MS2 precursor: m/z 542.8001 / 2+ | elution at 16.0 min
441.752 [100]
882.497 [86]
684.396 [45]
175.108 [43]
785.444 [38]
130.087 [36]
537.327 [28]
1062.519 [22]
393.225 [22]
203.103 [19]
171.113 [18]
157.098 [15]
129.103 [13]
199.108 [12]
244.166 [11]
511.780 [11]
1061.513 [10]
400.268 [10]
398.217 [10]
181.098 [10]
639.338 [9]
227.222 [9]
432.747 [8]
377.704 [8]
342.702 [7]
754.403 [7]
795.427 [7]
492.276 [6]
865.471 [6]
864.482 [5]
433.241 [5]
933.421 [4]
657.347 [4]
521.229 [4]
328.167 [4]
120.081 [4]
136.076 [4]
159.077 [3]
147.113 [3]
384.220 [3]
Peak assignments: 147.113 y1 +K | 244.166 y2 +P | 400.268 y3 +R | 537.327 y4 +H | 684.396 y5 +F | 342.702 y5^2 | 785.444 y6 +T | 393.225 y6^2 | 882.497 y7 +P | 441.752 y7^2 | 492.276 y8^2 +T | 203.103 b2 +TT | 129.103 y1-18 | 130.087 y1-17 | 384.220 y6-18^2 | 864.482 y7-18 | 865.471 y7-17 | 432.747 y7-18^2 | 433.241 y7-17^2 | 175.108 a2 | 171.113 int(TP-28) | 181.098 int(TP-18) | 199.108 int(TP) | 639.338 int(PTFHR) | 120.081 immonium F
Possible peptides: {"TTPTFHRPK": "almost certain"}
PTMs: none | Chemical formula: C49H77N15O13 | Mass error: +2.9 ppm | Bond coverage: 8 of 8 | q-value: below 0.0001 | Source protein: Large ribosomal subunit protein uL23 (rpl23a, F1QGI3) | Position in protein: 41-49 | Residues whose order the peaks leave open: none

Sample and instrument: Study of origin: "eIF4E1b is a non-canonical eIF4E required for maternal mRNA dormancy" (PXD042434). Origin (species): Danio rerio. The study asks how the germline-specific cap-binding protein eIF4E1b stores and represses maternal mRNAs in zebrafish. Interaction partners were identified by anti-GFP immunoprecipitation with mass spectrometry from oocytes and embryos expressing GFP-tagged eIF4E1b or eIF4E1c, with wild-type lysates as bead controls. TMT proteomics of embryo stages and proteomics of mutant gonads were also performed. Protein cleavage by trypsin. MS2 fragmentation method: HCD.